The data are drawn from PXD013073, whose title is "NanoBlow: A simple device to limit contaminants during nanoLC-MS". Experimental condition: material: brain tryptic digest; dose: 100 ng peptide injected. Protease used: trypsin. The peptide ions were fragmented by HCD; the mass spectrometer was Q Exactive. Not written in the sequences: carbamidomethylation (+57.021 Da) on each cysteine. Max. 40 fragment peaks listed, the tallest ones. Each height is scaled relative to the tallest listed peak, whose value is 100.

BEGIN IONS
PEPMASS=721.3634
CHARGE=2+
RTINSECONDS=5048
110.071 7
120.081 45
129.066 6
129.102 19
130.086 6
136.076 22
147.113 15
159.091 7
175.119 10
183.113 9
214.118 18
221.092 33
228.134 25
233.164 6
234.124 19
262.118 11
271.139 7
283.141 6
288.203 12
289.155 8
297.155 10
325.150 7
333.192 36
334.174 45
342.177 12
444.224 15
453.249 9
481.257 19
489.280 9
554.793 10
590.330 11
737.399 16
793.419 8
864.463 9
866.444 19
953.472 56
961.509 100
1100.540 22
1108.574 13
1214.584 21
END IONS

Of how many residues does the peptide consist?
Number of residues: 13.

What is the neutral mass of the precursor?
Neutral mass = 2 × (m/z − 1.00728) = 1440.712 Da.

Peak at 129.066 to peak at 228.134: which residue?
It works out to 99.068, which fits valine (V) (residue mass 99.068).

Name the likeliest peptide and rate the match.
AGVNFSEFTGVWK
Posterior probability: 0.99

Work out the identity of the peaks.
120.081 → imm F
129.066 → b2+
129.102 → y1-H2O+
130.086 → y1-NH3+
147.113 → y1+
159.091 → imm W
214.118 → internal VN
228.134 → b3+
234.124 → internal NF-CO
262.118 → internal NF
271.139 → internal GVN
325.150 → b4-NH3+
333.192 → y2+
342.177 → b4+
444.224 → internal TGVW
489.280 → y4+
590.330 → y5+
737.399 → y6+
866.444 → y7+
953.472 → y8+
1100.540 → y9+
1214.584 → y10+
Probably mixed in: YGLFPANYVELR (2+, m/z 721.38): y1+ 175.119, b2+ 221.092, y2+ 288.203, b3+ 334.174, y6+ 793.419, y7+ 864.463, y8+ 961.509, y9+ 1108.574